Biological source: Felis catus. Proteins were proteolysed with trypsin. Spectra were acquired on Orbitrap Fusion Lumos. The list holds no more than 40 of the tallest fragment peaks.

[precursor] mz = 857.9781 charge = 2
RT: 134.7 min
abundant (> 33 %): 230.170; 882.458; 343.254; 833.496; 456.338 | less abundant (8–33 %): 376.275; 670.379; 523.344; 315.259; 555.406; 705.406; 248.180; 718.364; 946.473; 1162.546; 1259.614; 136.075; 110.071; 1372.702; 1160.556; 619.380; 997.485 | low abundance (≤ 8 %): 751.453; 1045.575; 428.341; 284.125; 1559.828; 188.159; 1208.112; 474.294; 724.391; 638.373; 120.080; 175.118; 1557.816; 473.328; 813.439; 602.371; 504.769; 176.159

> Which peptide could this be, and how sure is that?
- [TMT6plex]-LIVYDPDYMK[TMT6plex] (near certain, 99%)

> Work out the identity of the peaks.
[(376.275, "y1"), (670.379, "y3"), (882.458, "y5"), (997.485, "y6"), (1160.556, "y7"), (1259.614, "y8"), (1372.702, "y9"), (343.254, "b1"), (456.338, "b2"), (555.406, "b3"), (833.496, "b5"), (1045.575, "b7"), (315.259, "a1"), (428.341, "a2"), (136.075, "imm Y"), (230.170, "whole tag")]

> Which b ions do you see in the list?
b1, b2, b3, b5 and b7.

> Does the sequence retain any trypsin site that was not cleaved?
No.